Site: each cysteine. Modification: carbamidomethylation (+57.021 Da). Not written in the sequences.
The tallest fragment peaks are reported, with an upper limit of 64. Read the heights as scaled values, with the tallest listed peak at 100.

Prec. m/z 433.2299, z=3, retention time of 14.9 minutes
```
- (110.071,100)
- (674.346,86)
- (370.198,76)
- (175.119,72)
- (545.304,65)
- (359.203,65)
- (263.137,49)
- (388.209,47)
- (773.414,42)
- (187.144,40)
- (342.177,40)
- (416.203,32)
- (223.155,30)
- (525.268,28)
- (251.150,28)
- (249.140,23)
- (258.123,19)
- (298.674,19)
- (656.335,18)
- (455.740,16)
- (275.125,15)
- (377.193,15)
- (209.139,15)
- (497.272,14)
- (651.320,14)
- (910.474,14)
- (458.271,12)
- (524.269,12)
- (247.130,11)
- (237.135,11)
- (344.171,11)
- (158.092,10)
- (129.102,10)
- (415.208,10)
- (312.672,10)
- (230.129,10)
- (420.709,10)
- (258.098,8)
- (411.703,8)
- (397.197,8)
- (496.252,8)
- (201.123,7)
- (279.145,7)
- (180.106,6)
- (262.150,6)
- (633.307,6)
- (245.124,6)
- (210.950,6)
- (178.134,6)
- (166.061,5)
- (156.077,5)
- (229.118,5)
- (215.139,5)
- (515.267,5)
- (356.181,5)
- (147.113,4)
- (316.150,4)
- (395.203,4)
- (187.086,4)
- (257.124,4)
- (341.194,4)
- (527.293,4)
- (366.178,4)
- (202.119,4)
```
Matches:
* HIHHVESVPSR, 99%
Monoisotopic mass: 1296.6687 Da; Precursor error: -0.7 ppm; Bonds covered: 9 of 10; Source protein: E3 ubiquitin-protein ligase CBL-B (CBLB, Q13191); Organism: Homo sapiens; Residues the ladder does not order: H1-I2
Ion assignments: 110.07 is imm(H), 158.09 is y1-NH3, 175.12 is y1, 180.11 is y3^2+, 201.12 is internal VE-CO, 209.14 is internal HV-CO, 223.16 is a2, 229.12 is internal VE, 237.14 is internal HV, 245.12 is y2-NH3, 247.13 is internal HH-CO, 251.15 is b2, 262.15 is y2, 263.14 is b4^2+, 275.13 is internal HH, 312.67 is b5^2+, 316.15 is internal VES, 341.19 is y3-H2O, 342.18 is y3-NH3, 359.20 is y3, 366.18 is internal HVE, 370.20 is b3-H2O, 377.19 is b6^2+, 388.21 is b3, 411.70 is b7-H2O^2+, 420.71 is b7^2+, 455.74 is y8^2+, 458.27 is y4, 497.27 is a4, 515.27 is y9-H2O^2+, 524.27 is y9^2+, 525.27 is b4, 527.29 is y5-H2O, 545.30 is y5, 656.34 is y6-H2O, 674.35 is y6, 773.41 is y7, 910.47 is y8

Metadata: The sample was taken from Homo sapiens. Sample conditions: clinical group: histologically normal; time: adult; material: urinary bladder; extract: basic reversed-phase peptide fractionation; method: basic reversed-phase fractionation, LTQ Orbitrap Elite; fraction: 22. Proteolysis: trypsin. Precursors were fragmented using HCD.